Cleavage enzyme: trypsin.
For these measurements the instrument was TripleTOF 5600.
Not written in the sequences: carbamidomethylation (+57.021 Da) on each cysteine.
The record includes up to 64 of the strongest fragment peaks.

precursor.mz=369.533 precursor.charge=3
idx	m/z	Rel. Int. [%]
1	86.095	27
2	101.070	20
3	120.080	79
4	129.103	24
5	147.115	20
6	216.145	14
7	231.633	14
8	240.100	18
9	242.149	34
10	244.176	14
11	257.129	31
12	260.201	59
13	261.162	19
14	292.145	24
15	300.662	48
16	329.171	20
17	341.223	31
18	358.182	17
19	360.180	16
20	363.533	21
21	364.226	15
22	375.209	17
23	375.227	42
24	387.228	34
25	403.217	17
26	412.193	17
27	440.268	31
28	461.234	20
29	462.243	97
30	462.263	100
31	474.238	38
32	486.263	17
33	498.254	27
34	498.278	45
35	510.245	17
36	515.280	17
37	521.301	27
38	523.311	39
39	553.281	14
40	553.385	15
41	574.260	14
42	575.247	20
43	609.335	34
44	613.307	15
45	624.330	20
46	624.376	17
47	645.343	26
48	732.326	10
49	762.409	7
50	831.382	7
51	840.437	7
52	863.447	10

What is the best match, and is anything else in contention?
IQQQFSDLK
Confidence: firm
Other contenders: none

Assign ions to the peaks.
imm. L/I	86.095
imm. F	120.080
y1-H2O	129.103
y1	147.115
y4²⁺	231.633
b2	242.149
y2	260.201
precursor-H2O³⁺	363.533
y3	375.227
y4	462.263
b4	498.278
y5	609.335
b5	645.343

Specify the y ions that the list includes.
y1, y2, y3, y4 and y5.

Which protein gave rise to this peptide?
Pre-mRNA-processing factor 6 (PRPF6, O94906), residues 138 to 146.

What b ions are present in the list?
b2, b4 and b5.